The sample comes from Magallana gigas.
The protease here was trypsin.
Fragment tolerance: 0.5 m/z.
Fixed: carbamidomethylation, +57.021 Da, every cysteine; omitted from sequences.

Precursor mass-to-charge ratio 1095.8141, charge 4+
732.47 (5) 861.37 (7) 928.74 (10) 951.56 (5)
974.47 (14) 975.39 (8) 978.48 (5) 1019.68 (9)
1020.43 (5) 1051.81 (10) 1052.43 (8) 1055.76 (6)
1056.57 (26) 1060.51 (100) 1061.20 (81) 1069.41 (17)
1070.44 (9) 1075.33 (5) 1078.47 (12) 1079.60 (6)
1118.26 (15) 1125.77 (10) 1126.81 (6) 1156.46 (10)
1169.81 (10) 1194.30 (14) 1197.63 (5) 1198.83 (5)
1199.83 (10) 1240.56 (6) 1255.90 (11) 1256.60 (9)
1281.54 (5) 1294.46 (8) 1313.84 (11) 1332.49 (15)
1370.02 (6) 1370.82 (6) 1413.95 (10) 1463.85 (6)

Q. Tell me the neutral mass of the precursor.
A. Computed: 4379.227 Da. Method: (m/z − 1.00728) × 4.

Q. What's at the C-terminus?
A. That is lysine (K).

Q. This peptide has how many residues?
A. The peptide is 38 residues long.

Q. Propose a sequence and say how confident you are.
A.
#1 AAPFNNWLDGAKEDLLDIFIVHSVEEIQQLLEAHETFK - 0.99

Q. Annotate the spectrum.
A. 732.47 is y6; 861.37 is y7; 974.47 is y8; 1019.68 is y17++; 1125.77 is y19++; 1255.90 is y21++; 1370.02 is y23++; 1075.33 is y27+++; 1118.26 is y29+++; 1156.46 is y30+++; 1194.30 is y31+++; 1197.63 is y10-H2O; 975.39 is y8 M+1

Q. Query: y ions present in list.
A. y6, y7, y8, y17, y19, y21, y23, y27, y29, y30 and y31.

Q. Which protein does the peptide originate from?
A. Alpha-actinin, sarcomeric (CGI_10003110, K1RH58), residues 507 to 544.

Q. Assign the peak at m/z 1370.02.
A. The ion at m/z 1370.02 is y23++, corresponding to the last 23 residues (LDIFIVHSVEEIQQLLEAHETFK), charge 2+.